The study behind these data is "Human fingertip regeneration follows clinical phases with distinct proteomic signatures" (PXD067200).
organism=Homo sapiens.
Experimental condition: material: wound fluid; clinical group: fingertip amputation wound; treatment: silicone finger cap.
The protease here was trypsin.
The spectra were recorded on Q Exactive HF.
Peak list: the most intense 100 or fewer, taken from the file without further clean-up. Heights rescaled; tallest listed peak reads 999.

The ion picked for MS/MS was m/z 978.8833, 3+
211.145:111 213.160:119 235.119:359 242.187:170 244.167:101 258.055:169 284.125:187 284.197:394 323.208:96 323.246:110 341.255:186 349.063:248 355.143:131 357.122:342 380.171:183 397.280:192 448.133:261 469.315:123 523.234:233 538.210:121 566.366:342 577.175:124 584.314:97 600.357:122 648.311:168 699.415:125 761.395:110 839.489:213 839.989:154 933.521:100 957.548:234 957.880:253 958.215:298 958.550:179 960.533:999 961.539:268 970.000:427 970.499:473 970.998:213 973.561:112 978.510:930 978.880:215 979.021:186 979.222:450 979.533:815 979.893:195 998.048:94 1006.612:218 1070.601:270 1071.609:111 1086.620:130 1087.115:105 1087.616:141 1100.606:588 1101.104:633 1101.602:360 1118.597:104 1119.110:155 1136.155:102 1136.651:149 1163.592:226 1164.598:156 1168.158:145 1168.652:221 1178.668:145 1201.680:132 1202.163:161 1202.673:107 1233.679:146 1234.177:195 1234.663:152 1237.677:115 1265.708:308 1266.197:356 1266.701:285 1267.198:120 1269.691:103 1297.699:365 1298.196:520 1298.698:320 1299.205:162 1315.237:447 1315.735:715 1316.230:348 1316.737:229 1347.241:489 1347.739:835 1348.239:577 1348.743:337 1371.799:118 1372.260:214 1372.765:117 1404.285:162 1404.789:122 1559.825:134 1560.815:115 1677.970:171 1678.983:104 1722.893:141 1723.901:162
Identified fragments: 648.311 -> y6, 761.395 -> y7, 973.561 -> y9, 1070.601 -> y10, 998.048 -> y17 2+, 1118.597 -> y19 2+, 1168.158 -> y20 2+, 1233.679 -> y21 2+, 1297.699 -> y23 2+, 1347.241 -> y24 2+, 242.187 -> b2, 341.255 -> b3, 469.315 -> b5, 600.357 -> b6, 699.415 -> b7, 584.314 -> y6-CH4SO, 1006.612 -> y10-CH4SO, 1086.620 -> y19-CH4SO 2+, 1136.155 -> y20-CH4SO 2+, 1265.708 -> y23-CH4SO 2+, 1315.237 -> y24-CH4SO 2+, 323.246 -> b3-H2O, 1372.260 -> b25-NH3 2+, 957.548 -> p-CH4SO 3+, 978.880 -> p 3+, 957.880 -> p-CH4SO 3+ isotope, 958.215 -> p-CH4SO 3+ 2nd isotope, 958.550 -> p-CH4SO 3+ 3rd isotope, 979.222 -> p 3+ isotope, 1071.609 -> y10 isotope, 1087.115 -> y19-CH4SO 2+ isotope, 1087.616 -> y19-CH4SO 2+ 2nd isotope, 1136.651 -> y20-CH4SO 2+ isotope, 1168.652 -> y20 2+ isotope, 1234.177 -> y21 2+ isotope, 1298.196 -> y23 2+ isotope, 1298.698 -> y23 2+ 2nd isotope, 1299.205 -> y23 2+ 3rd isotope, 1315.735 -> y24-CH4SO 2+ isotope, 1316.230 -> y24-CH4SO 2+ 2nd isotope, 1316.737 -> y24-CH4SO 2+ 3rd isotope, 1347.739 -> y24 2+ isotope, 1348.239 -> y24 2+ 2nd isotope, 1348.743 -> y24 2+ 3rd isotope, 1372.765 -> b25-NH3 2+ isotope
Peptide matches:
- KIVGAMVQIITYRDYLPLVLGPTAM(ox)R 99%
Mods: oxidation on M25 | Precursor mass error: +1.6 ppm | Intensity explained: 45% | Bond coverage: 10 of 25 | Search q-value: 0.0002 | Observed mass: 2933.628 Da | Order taken from the database: K1-I2, G4-A5, Q8-I9, I10-L16, L18-V19, G21-R26